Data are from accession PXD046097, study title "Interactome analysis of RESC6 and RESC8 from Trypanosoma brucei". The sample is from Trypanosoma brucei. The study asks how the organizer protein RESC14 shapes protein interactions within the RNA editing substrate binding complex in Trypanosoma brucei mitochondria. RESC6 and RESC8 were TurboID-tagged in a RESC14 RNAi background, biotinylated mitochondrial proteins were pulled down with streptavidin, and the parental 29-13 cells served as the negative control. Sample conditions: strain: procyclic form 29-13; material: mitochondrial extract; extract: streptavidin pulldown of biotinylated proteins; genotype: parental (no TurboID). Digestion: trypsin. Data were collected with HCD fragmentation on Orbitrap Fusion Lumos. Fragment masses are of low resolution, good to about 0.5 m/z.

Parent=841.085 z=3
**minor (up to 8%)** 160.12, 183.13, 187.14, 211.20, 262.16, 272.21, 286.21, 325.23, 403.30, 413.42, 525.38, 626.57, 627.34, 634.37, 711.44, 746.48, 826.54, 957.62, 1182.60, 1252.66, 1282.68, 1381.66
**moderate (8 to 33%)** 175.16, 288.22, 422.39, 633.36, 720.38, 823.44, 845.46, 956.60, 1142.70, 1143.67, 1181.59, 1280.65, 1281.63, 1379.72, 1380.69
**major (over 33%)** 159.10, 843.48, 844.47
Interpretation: FNFSSHPYGSGVVWLPLNTAGDR
Certainty: 90%
Calculated monoisotopic mass: 2520.2186 Da; Matched intensity: 78%; Bonds covered: 10 of 22; Residues whose order the peaks leave open: F1-N2, F3-H6, P7-G11, N18-D22
Assignments: 175.16 y1, 633.36 y6, 746.48 y7, 843.48 y8, 422.39 y8^2, 956.60 y9, 1142.70 y10, 262.16 b2, 720.38 b6, 1181.59 b11, 1280.65 b12, 1379.72 b13, 272.21 y2-H2O, 826.54 y8-NH3, 159.10 immonium W, 634.37 y6 iso1, 844.47 y8 iso1, 957.62 y9 iso1, 1143.67 y10 iso1, 1182.60 b11 iso1, 1281.63 b12 iso1, 1380.69 b13 iso1